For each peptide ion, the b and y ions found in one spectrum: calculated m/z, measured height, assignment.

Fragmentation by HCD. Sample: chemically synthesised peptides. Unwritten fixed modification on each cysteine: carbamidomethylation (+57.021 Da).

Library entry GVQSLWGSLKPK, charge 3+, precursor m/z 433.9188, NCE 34
peak 147.113 14 (y(1))
peak 157.097 42 (b(2))
peak 244.166 80 (y(2))
peak 285.156 6 (b(3))
peak 286.692 4 (y(5)^2)
peak 315.203 8 (y(6)^2)
peak 372.188 2 (b(4))
peak 372.261 23 (y(3))
peak 408.242 22 (y(7)^2)
peak 464.784 4 (y(8)^2)
peak 485.345 8 (y(4))
peak 508.300 6 (y(9)^2)
peak 572.377 14 (y(5))
peak 629.398 100 (y(6))
peak 815.477 55 (y(7))
peak 928.561 12 (y(8))
peak 1015.594 5 (y(9))

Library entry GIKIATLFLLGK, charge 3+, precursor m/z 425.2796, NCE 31
peak 147.113 39 (y(1))
peak 171.113 6 (b(2))
peak 204.134 93 (y(2))
peak 215.655 3 (y(4)^2)
peak 289.189 10 (y(5)^2)
peak 299.208 6 (b(3))
peak 317.218 100 (y(3))
peak 396.255 10 (y(7)^2)
peak 412.292 16 (b(4))
peak 430.302 68 (y(4))
peak 483.329 17 (b(5))
peak 552.363 2 (y(10)^2)
peak 577.371 81 (y(5))
peak 584.377 43 (b(6))
peak 690.455 13 (y(6))
peak 697.461 21 (b(7))
peak 844.529 5 (b(8))
peak 862.540 2 (y(8))

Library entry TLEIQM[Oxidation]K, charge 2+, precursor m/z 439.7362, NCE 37
peak 147.113 16 (y(1))
peak 215.139 100 (b(2))
peak 294.148 84 (y(2))
peak 344.182 8 (b(3))
peak 422.207 14 (y(3))
peak 535.291 27 (y(4))
peak 664.333 30 (y(5))
peak 777.417 3 (y(6))

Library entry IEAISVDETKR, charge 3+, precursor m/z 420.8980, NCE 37
peak 175.119 36 (y(1))
peak 202.634 1 (y(3)^2)
peak 243.134 22 (b(2))
peak 267.156 1 (y(4)^2)
peak 303.214 6 (y(2))
peak 314.171 7 (b(3))
peak 324.669 5 (y(5)^2)
peak 374.203 4 (y(6)^2)
peak 404.262 20 (y(3))
peak 417.719 8 (y(7)^2)
peak 474.261 2 (y(8)^2)
peak 509.780 1 (y(9)^2)
peak 533.304 44 (y(4))
peak 648.331 70 (y(5))
peak 747.400 27 (y(6))
peak 834.432 100 (y(7))
peak 947.516 9 (y(8))
peak 1018.553 1 (y(9))

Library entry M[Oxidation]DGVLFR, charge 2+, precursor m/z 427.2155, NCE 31
peak 175.119 64 (y(1))
peak 263.070 25 (b(2))
peak 320.091 16 (b(3))
peak 322.187 62 (y(2))
peak 435.271 100 (y(3))
peak 534.340 24 (y(4))
peak 591.361 86 (y(5))
peak 706.388 48 (y(6))

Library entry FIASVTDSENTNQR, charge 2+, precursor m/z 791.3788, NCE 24
peak 175.119 5 (y(1))
peak 261.160 49 (b(2))
peak 303.178 5 (y(2))
peak 332.197 26 (b(3))
peak 417.220 8 (y(3))
peak 419.229 14 (b(4))
peak 518.268 5 (y(4))
peak 518.297 7 (b(5))
peak 532.734 5 (y(9)^2)
peak 582.268 3 (y(10)^2)
peak 619.345 4 (b(6))
peak 625.784 4 (y(11)^2)
peak 632.311 15 (y(5))
peak 661.303 19 (y(12)^2)
peak 717.845 2 (y(13)^2)
peak 734.372 4 (b(7))
peak 761.354 10 (y(6))
peak 821.404 1 (b(8))
peak 848.386 24 (y(7))
peak 950.447 1 (b(9))
peak 963.413 31 (y(8))
peak 1064.460 100 (y(9))
peak 1163.529 18 (y(10))
peak 1165.537 1 (b(11))
peak 1250.561 27 (y(11))
peak 1279.580 1 (b(12))
peak 1321.598 40 (y(12))
peak 1407.639 1 (b(13))
peak 1434.682 1 (y(13))

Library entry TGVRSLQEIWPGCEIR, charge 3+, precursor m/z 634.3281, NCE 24
peak 159.076 1 (b(2))
peak 175.119 2 (y(1))
peak 288.203 2 (y(2))
peak 366.179 39 (y(6)^2)
peak 371.714 2 (b(7)^2)
peak 417.246 1 (y(3))
peak 436.235 21 (b(8)^2)
peak 459.219 15 (y(7)^2)
peak 492.777 9 (b(9)^2)
peak 577.276 2 (y(4))
peak 585.817 18 (b(10)^2)
peak 614.362 2 (b(6))
peak 634.343 27 (b(11)^2)
peak 731.350 100 (y(6))
peak 742.421 5 (b(7))
peak 744.369 1 (y(12)^2)
peak 822.420 1 (y(13)^2)
peak 871.463 31 (b(8))
peak 871.954 1 (y(14)^2)
peak 917.430 24 (y(7))
peak 984.547 45 (b(9))
peak 1030.514 2 (y(8))
peak 1159.556 1 (y(9))
peak 1170.627 17 (b(10))

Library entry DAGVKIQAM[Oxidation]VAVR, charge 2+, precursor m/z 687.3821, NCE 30
peak 175.119 37 (y(1))
peak 187.071 9 (b(2))
peak 244.093 100 (b(3))
peak 274.187 5 (y(2))
peak 343.161 52 (b(4))
peak 345.224 6 (y(3))
peak 516.305 71 (y(9)^2)
peak 565.839 15 (y(10)^2)
peak 584.340 42 (b(6))
peak 594.350 24 (y(11)^2)
peak 629.869 58 (y(12)^2)
peak 662.365 34 (y(6))
peak 790.424 83 (y(7))
peak 903.508 99 (y(8))
peak 1031.603 59 (y(9))

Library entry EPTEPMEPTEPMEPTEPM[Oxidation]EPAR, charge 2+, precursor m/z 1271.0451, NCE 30
peak 328.150 49 (b(3))
peak 343.209 11 (y(3))
peak 457.193 14 (b(4))
peak 685.286 59 (b(6))
peak 716.340 45 (y(6))
peak 814.329 45 (b(7))
peak 864.384 27 (y(15)^2)
peak 1042.952 32 (y(18)^2)
peak 1043.483 100 (y(9))
peak 1400.618 90 (y(12))
peak 1727.761 38 (y(15))

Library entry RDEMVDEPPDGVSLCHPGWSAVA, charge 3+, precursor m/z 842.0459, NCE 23
peak 189.123 25 (y(2))
peak 260.160 1 (y(3))
peak 272.135 2 (b(2))
peak 316.147 1 (b(5)^2)
peak 347.193 3 (y(4))
peak 373.661 1 (b(6)^2)
peak 401.178 1 (b(3))
peak 438.182 4 (b(7)^2)
peak 486.708 6 (b(8)^2)
peak 532.218 4 (b(4))
peak 533.272 1 (y(5))
peak 549.263 2 (y(10)^2)
peak 592.748 1 (b(10)^2)
peak 621.259 13 (b(11)^2)
peak 631.287 13 (b(5))
peak 670.793 12 (b(12)^2)
peak 687.346 6 (y(7))
peak 714.309 7 (b(13)^2)
peak 746.314 24 (b(6))
peak 770.851 3 (b(14)^2)
peak 776.864 2 (y(15)^2)
peak 824.405 5 (y(8))
peak 825.391 29 (y(16)^2)
peak 850.866 3 (b(15)^2)
peak 875.356 100 (b(7))
peak 919.396 6 (b(16)^2)
peak 972.409 5 (b(8))
peak 984.436 13 (y(9))
peak 996.433 10 (b(18)^2)
peak 1089.473 13 (b(19)^2)
peak 1097.520 6 (y(10))
peak 1132.989 11 (b(20)^2)
peak 1168.507 65 (b(21)^2)
peak 1184.552 18 (y(11))
peak 1218.041 2 (b(22)^2)
peak 1241.510 11 (b(11))
peak 1283.620 1 (y(12))
peak 1340.579 7 (b(12))
peak 1427.611 2 (b(13))
peak 1455.669 1 (y(14))
peak 1540.695 1 (b(14))
peak 1552.721 4 (y(15))
peak 1837.784 1 (b(16))

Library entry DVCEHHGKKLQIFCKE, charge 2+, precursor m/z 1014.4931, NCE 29
peak 276.155 24 (y(2))
peak 436.186 53 (y(3))
peak 583.254 45 (y(4))
peak 641.235 41 (b(5))
peak 696.339 22 (y(5))
peak 723.370 13 (b(12)^2)
peak 762.909 41 (y(12)^2)
peak 778.294 36 (b(6))
peak 796.904 25 (b(13)^2)
peak 824.397 12 (y(6))
peak 876.919 50 (b(14)^2)
peak 907.445 25 (y(14)^2)
peak 937.481 13 (y(7))
peak 940.967 100 (b(15)^2)
peak 956.980 34 (y(15)^2)
peak 963.410 17 (b(8))
peak 1091.505 15 (b(9))
peak 1250.693 29 (y(10))

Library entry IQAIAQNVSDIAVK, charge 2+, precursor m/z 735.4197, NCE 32
peak 147.113 13 (y(1))
peak 242.150 83 (b(2))
peak 246.181 7 (y(2))
peak 313.187 100 (b(3))
peak 317.218 13 (y(3))
peak 426.271 6 (b(4))
peak 430.302 17 (y(4))
peak 497.308 3 (b(5))
peak 545.329 9 (y(5))
peak 625.367 2 (b(6))
peak 632.361 20 (y(6))
peak 731.430 12 (y(7))
peak 838.478 2 (b(8))
peak 845.473 23 (y(8))
peak 973.531 16 (y(9))
peak 1044.568 69 (y(10))
peak 1157.652 29 (y(11))
peak 1228.690 60 (y(12))

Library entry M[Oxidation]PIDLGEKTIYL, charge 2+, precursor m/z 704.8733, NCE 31
peak 132.102 14 (y(1))
peak 245.095 39 (b(2))
peak 295.165 100 (y(2))
peak 358.180 51 (b(3))
peak 408.249 2 (y(3))
peak 450.728 3 (b(8)^2)
peak 473.206 25 (b(4))
peak 501.252 19 (b(9)^2)
peak 526.287 3 (y(9)^2)
peak 557.794 8 (b(10)^2)
peak 586.291 16 (b(5))
peak 631.356 6 (y(11)^2)
peak 637.392 11 (y(5))
peak 639.326 5 (b(11)^2)
peak 643.312 4 (b(6))
peak 766.435 3 (y(6))
peak 772.355 21 (b(7))
peak 823.456 27 (y(7))
peak 900.450 12 (b(8))
peak 936.540 13 (y(8))
peak 1001.497 18 (b(9))
peak 1051.567 30 (y(9))
peak 1114.581 16 (b(10))
peak 1164.651 11 (y(10))
peak 1261.704 6 (y(11))
peak 1277.645 2 (b(11))